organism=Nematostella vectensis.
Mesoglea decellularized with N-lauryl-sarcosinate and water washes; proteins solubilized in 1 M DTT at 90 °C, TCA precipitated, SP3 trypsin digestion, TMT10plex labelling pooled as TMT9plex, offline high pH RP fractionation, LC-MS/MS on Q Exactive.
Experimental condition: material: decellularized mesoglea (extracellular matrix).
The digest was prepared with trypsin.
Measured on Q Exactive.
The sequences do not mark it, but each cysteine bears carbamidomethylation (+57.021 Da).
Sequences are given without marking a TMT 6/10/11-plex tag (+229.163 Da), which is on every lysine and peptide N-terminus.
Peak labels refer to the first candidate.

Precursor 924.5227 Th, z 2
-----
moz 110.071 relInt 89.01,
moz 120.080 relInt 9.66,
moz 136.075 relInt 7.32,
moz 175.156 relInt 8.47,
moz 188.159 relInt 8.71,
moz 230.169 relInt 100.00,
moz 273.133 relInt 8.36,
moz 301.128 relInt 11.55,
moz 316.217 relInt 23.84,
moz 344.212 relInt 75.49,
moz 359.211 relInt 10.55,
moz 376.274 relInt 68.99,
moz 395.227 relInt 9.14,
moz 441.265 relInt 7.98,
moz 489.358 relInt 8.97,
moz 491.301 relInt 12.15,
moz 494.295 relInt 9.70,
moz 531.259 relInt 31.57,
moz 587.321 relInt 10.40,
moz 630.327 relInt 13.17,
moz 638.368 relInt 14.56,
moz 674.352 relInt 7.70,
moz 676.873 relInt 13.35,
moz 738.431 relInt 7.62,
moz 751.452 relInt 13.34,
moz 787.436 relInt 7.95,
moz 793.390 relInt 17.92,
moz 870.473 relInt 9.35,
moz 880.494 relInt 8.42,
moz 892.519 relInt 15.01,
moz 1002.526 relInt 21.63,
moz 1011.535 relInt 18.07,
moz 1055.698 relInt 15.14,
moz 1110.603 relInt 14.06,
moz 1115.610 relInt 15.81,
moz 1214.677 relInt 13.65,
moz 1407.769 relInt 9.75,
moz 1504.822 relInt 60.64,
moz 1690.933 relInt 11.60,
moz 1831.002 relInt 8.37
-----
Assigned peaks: 376.274 -> y1; 491.301 -> y2; 638.368 -> y3; 751.452 -> y4; 880.494 -> y5; 1011.535 -> y6; 1110.603 -> y7; 1407.769 -> y10; 1504.822 -> y11; 344.212 -> b1; 441.265 -> b2; 738.431 -> b5; 316.217 -> a1; 395.227 -> internal PPTV; 494.295 -> internal PPTVV; 120.080 -> Imm-F; 230.169 -> cleaved tag
Proposed sequence: NPPTVVMELFDK
Confidence in the match: secure, 99%
Modified residues: only the fixed ones
Elemental formula: C79[13C]8H140N16[15N]2O23S
Error: +2.2 ppm
Cleavages seen: 9 of 11
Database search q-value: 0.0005
Neutral mass: 1847.031 Da
Stretches of unproven order: P3-V5